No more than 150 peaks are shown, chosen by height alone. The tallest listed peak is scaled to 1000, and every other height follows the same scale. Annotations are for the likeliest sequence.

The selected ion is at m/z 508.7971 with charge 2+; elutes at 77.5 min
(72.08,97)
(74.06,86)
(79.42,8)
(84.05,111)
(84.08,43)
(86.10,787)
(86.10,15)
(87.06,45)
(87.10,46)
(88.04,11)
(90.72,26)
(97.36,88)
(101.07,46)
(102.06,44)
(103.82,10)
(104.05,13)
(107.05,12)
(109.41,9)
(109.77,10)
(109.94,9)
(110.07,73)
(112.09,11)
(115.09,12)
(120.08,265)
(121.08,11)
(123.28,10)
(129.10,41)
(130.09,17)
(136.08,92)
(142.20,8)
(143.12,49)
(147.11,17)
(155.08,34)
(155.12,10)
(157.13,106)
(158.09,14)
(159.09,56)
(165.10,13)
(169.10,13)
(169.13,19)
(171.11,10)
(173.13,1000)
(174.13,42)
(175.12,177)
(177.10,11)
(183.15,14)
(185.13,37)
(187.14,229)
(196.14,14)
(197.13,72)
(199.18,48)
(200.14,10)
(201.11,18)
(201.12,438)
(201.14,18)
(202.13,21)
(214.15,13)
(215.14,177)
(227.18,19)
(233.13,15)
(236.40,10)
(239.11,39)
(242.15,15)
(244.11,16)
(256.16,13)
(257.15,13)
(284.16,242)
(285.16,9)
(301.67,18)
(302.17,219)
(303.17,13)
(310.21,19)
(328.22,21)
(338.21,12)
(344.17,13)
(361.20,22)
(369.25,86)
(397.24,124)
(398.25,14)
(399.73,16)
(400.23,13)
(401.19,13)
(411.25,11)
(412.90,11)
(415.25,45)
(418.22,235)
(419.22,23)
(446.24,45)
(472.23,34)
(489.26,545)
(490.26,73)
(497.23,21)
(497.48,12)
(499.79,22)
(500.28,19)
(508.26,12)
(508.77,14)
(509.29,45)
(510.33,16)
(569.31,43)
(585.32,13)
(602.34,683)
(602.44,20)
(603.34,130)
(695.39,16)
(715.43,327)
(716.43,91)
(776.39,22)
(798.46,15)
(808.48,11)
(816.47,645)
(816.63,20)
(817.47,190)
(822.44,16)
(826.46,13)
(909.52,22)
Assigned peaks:
a2	173.13
imm. L/I	86.10
y5	602.34
y7	816.47
y4	489.26
b2	201.12
y6	715.43
b3-H2O	284.16
y3	418.22
int. LT-CO	187.14
b3	302.17
y7 iso1	817.47
y1	175.12
int. LT	215.14
y5 iso1	603.34
b4-H2O	397.24
int. LA-CO	157.13
y6 iso1	716.43
imm. T	74.06
y4 iso1	490.26
int. LT-H2O	197.13
imm. W	159.09
int. LL-CO	199.18
imm. L/I iso1	87.10
b4	415.25
a2 iso1	174.13
int. LA	185.13
y4-NH3	472.23
y3 iso1	419.22
precursor-H2O 2+	499.79
y2	361.20
int. LTL	328.22
b2 iso1	202.13
int. LL	227.18
int. LTL-H2O	310.21
y5 2+	301.67
y7-H2O 2+	399.73
int. GW	244.11
int. LAG	242.15
y7-H2O	798.46
y1-NH3	158.09
b4-H2O iso1	398.25
y3-NH3	401.19
b3 iso1	303.17
y2-NH3	344.17
y7-H2O 2+ iso1	400.23
imm. R-NH3	112.09
b3-H2O iso1	285.16
Best hit: SLTLLAGWR (confidence 0.99)
Formula: C47H77N13O12
Theoretical neutral mass: 1015.5815 Da
Intensity explained: 78%
Backbone bonds with an ion: 7 of 8
Measured neutral mass: 1015.580 Da
Residues whose order the peaks leave open: S1-L2

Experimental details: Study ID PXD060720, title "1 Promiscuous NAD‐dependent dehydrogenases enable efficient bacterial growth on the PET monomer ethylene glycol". This one is from Paracoccus denitrificans SD1. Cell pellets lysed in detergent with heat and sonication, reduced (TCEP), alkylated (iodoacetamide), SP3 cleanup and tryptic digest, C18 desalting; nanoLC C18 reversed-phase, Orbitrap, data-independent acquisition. Sample details: material: cells. For digestion, trypsin was used. Recorded with HCD fragmentation (instrument: Orbitrap Exploris 480).